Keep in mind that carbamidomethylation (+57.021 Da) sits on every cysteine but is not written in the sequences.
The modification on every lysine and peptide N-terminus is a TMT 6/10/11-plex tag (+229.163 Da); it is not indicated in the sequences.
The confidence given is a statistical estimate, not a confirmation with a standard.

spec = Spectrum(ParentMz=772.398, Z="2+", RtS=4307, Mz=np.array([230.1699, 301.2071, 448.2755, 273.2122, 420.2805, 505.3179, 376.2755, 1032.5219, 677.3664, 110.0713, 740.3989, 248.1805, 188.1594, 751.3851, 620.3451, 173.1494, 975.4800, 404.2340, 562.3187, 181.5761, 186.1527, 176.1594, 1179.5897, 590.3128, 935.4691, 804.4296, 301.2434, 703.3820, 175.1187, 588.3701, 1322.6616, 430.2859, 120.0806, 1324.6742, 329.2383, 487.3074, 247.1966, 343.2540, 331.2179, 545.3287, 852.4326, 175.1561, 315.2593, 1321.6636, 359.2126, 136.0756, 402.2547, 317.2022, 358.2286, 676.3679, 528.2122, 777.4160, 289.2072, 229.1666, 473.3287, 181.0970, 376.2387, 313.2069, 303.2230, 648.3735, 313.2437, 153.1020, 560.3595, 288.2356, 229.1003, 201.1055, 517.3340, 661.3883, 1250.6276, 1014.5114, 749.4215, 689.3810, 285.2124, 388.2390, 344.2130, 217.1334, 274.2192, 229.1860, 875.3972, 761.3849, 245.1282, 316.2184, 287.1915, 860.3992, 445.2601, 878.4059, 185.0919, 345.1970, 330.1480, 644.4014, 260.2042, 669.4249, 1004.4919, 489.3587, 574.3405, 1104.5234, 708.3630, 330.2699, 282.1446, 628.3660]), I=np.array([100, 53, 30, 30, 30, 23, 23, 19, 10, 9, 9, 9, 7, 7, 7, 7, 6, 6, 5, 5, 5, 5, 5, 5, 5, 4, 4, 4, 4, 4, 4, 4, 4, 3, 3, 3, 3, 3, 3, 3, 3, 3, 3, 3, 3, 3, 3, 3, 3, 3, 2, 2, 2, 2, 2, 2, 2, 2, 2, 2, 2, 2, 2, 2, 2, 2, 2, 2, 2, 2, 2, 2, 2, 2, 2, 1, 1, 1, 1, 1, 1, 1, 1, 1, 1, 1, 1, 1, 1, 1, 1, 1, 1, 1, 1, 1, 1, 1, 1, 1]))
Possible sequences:
#1 AFPM[+15.9949]TMDEK (probable, 85%)
#2 AFPMTM[+15.9949]DEK (outside chance, 15%)
The site of the modification is ambiguous.
Modified residues: oxidation on M4 | Molecular formula: C62[13C]8H112N12[15N]2O20S2 | Monoisotopic mass: 1542.7828 Da | Share of listed intensity explained: 63% | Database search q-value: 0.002 | Precursor neutral mass: 1542.781 Da | Order taken from the database: none
Explained peaks, taking the likeliest candidate: 230.1699 (whole tag), 301.2071 (b1), 448.2755 (b2), 273.2122 (a1), 420.2805 (a2), 505.3179 (y2), 376.2755 (y1), 1032.5219 (y7-CH4SO), 740.3989 (parent-CH4SO++), 751.3851 (y4), 620.3451 (y3), 975.4800 (b7-CH4SO), 1179.5897 (y8-CH4SO), 935.4691 (y6-CH4SO), 120.0806 (immonium F), 487.3074 (y2-H2O), 545.3287 (b3), 852.4326 (y5), 517.3340 (a3), 1104.5234 (b8-CH4SO), 628.3660 (b4-CH4SO)

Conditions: Species of origin: Mus musculus. Experimental condition: strain: C57BL/6J background; material: hippocampus; time: postnatal day 20; extract: total proteome (phospho-enrichment flow-through), high-pH reversed-phase fraction; tmt mix: 5 control and 5 Ndr1/2 double knockout hippocampi; fraction: high-pH fraction 4. Digestion protease: trypsin. Instrument used: Orbitrap Eclipse. Fragmentation used: HCD.